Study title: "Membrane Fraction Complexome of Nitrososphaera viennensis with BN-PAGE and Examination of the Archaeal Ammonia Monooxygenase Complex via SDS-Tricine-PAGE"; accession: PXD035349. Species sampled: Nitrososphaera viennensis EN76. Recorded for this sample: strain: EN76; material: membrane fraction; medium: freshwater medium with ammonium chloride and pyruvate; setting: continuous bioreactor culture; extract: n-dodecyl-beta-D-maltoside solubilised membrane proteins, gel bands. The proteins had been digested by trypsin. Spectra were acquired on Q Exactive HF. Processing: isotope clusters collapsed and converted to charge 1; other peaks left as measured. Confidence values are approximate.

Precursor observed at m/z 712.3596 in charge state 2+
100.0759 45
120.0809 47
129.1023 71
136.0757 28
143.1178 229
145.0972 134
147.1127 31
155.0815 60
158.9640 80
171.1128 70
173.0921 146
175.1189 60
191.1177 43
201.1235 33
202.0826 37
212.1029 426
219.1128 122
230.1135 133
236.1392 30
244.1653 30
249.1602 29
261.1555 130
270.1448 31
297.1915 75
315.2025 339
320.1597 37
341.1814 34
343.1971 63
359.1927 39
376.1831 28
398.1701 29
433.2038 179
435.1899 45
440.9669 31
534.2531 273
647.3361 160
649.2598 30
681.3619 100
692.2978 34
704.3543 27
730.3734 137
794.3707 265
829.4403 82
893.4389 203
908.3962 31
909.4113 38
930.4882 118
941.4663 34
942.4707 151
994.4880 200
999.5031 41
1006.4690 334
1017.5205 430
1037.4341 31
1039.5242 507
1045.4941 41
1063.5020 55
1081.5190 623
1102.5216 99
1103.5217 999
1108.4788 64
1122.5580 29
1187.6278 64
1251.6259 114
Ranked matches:
* ATGISTVM(ox)ITGDNK	0.99
Modified residues: oxidation on M8
Precursor error: +1.5 ppm
Matched intensity: 55%
Protein: Potassium-transporting ATPase ATP-binding subunit (kdpB, A0A060HPD2)
Species: Nitrososphaera viennensis
Order not shown by the fragments: A1-T2
Peak labels:
100.0759 45 ?
120.0809 47 ?
129.1023 71 y1-H2O
136.0757 28 ?
143.1178 229 ?
145.0972 134 a2
147.1127 31 y1
155.0815 60 b2-H2O
158.9640 80 ?
171.1128 70 ?
173.0921 146 b2
175.1189 60 ?
191.1177 43 ?
201.1235 33 ?
202.0826 37 ?
212.1029 426 b3-H2O
219.1128 122 ?
230.1135 133 b3
236.1392 30 ?
244.1653 30 ?
249.1602 29 ?
261.1555 130 y2
270.1448 31 ?
297.1915 75 ?
315.2025 339 a4
320.1597 37 ?
341.1814 34 ?
343.1971 63 b4
359.1927 39 internal-TGIS
376.1831 28 y3
398.1701 29 ?
433.2038 179 y4
435.1899 45 internal-STVM(ox)
440.9669 31 ?
534.2531 273 y5
647.3361 160 y6
649.2598 30 ?
681.3619 100 ?
692.2978 34 ?
704.3543 27 ?
730.3734 137 y7-CH4SO
794.3707 265 y7
829.4403 82 y8-CH4SO
893.4389 203 y8
908.3962 31 ?
909.4113 38 ?
930.4882 118 y9-CH4SO
941.4663 34 ?
942.4707 151 ?
994.4880 200 y9
999.5031 41 ?
1006.4690 334 ?
1017.5205 430 y10-CH4SO
1037.4341 31 ?
1039.5242 507 ?
1045.4941 41 ?
1063.5020 55 y10-H2O
1081.5190 623 y10
1102.5216 99 ?
1103.5217 999 ?
1108.4788 64 ?
1122.5580 29 ?
1187.6278 64 y12-CH4SO
1251.6259 114 y12